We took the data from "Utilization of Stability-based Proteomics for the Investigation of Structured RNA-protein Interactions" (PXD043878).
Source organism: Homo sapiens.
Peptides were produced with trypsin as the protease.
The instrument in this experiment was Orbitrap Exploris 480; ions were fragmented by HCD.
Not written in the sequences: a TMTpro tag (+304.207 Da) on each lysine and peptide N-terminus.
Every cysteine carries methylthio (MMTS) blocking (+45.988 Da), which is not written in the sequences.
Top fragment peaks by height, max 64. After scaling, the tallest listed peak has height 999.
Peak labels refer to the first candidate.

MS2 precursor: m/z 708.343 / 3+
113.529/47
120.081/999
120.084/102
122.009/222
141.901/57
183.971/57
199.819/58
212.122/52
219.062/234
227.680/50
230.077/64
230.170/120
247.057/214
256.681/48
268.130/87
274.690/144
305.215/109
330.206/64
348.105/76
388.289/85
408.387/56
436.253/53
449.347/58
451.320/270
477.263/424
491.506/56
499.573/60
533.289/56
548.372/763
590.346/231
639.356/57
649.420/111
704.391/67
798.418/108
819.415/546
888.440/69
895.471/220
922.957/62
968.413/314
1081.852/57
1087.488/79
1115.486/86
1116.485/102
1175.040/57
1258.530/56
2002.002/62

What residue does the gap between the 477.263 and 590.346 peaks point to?
gap=113.083; residue=leucine or isoleucine (L/I); residue mass=113.084

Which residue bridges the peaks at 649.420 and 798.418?
The separation is 148.998, consistent with cysteine (C) with methylthio (MMTS) blocking at residue mass 148.997.

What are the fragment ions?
{"451.32": "y1+ +K", "548.37": "y2+ +P", "274.69": "y2++", "649.42": "y3+ +T", "798.42": "y4+ +C", "895.47": "y5+ +P", "477.26": "b2+ +GD", "590.35": "b3+ +L", "704.39": "b4+ +N", "819.42": "b5+ +D", "968.41": "b6+ +C", "1115.49": "b7+ +F", "1087.49": "a7+", "219.06": "internal-PC-CO", "230.08": "internal-ND", "247.06": "internal-PC", "348.11": "internal-PCT", "120.08": "imm F", "305.22": "intact tag", "1116.49": "b7+ iso1"}

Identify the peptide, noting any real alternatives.
  GDLNDCFIPCTPK	99%

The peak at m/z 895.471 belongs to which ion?
The ion at m/z 895.471 is y5+, corresponding to the last 5 residues (PCTPK), charge 1+.

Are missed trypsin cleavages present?
Missed cleavages: none.

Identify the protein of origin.
C-1-tetrahydrofolate synthase, cytoplasmic (MTHFD1, P11586), residues 138 to 150.

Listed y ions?
y1, y2, y3, y4 and y5.